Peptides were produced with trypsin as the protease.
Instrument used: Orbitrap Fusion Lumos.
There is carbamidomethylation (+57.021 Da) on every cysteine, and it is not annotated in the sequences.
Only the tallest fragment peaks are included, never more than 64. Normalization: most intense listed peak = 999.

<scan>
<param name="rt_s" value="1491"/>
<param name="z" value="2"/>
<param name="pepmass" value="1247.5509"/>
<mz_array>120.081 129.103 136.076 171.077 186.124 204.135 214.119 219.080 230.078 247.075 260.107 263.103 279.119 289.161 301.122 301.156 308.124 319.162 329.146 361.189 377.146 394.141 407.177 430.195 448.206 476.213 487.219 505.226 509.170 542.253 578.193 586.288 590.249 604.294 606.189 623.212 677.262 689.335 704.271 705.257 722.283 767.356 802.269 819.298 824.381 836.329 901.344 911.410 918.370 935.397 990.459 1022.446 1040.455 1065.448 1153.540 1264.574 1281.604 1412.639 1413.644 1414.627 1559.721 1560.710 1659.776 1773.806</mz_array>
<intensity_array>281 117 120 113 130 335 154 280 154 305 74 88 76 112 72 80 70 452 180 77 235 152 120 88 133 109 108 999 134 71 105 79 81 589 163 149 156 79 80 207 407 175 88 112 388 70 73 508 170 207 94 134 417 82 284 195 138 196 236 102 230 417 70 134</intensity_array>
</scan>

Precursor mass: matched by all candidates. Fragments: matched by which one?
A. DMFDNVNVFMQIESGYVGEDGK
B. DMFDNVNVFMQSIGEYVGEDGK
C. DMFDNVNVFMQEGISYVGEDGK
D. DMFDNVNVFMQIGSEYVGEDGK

Option A. For the b and y ions, the match counts are 20 for A, 17 for B, 17 for C and 18 for D.

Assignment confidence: high
Ions assigned: 120.081 imm(F) | 129.103 y1-H2O | 136.076 imm(Y) | 186.124 y2-H2O | 204.135 y2 | 214.119 internal NV | 219.080 a2 | 230.078 internal DN | 247.075 b2 | 260.107 internal MQ | 263.103 internal FD | 279.119 internal MF | 308.124 internal SGY | 319.162 y3 | 329.146 internal DNV | 361.189 internal NVF | 377.146 internal FDN | 394.141 b3 | 407.177 internal FMQ | 430.195 y4-H2O | 448.206 y4 | 476.213 internal FDNV | 487.219 y5-H2O | 505.226 y5 | 509.170 b4 | 586.288 y6-H2O | 604.294 y6 | 606.189 b5-NH3 | 623.212 b5 | 704.271 b6-H2O | 705.257 b6-NH3 | 722.283 b6 | 767.356 y7 | 819.298 b7-NH3 | 824.381 y8 | 836.329 b7 | 911.410 y9 | 918.370 b8-NH3 | 935.397 b8 | 1022.446 y10-H2O | 1040.455 y10 | 1065.448 b9-NH3 | 1153.540 y11 | 1264.574 y12-NH3 | 1281.604 y12 | 1412.639 y13 | 1413.644 y13 13C | 1559.721 y14